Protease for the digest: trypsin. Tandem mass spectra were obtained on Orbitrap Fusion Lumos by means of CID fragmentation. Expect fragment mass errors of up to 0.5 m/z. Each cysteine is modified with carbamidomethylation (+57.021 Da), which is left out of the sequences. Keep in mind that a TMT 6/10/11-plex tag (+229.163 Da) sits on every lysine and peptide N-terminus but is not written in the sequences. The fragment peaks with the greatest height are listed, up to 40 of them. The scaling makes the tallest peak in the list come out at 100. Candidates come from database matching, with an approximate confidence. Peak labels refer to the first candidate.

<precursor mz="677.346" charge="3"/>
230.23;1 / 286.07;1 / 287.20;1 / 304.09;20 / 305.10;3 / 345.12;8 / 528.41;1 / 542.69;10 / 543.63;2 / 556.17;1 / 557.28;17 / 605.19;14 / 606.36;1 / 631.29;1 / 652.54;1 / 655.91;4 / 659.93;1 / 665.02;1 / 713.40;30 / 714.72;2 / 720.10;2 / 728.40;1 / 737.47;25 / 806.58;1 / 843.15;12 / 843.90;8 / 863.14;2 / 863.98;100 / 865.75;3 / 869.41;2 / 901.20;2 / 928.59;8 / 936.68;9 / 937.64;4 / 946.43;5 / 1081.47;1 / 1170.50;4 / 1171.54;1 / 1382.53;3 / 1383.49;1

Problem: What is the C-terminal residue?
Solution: Residue: arginine (R).

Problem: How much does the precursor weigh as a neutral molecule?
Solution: Take the m/z, subtract 1.00728, multiply what remains by 3, and you get 2029.016 Da.

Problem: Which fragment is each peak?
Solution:
y2 +ER	304.09
y4 +WD	605.19
y7 +PED	946.43
y10++ +AVK	737.47
y12++ +PD	843.15
b1 +D	345.12
b3 +PD	557.28
b6++ +AVK	542.69
b8++ +PE	655.91
b9++ +D	713.40
b11++ +WD	863.98
b12++ +E	928.59
y4 13C	606.36

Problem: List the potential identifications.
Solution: DPDAVKPEDWDER (confidence 99%)

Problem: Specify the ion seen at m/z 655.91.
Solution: The peak at m/z 655.91 comes from b8++, that is, the first 8 residues (DPDAVKPE), charge 2+.

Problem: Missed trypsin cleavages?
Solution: No site was missed.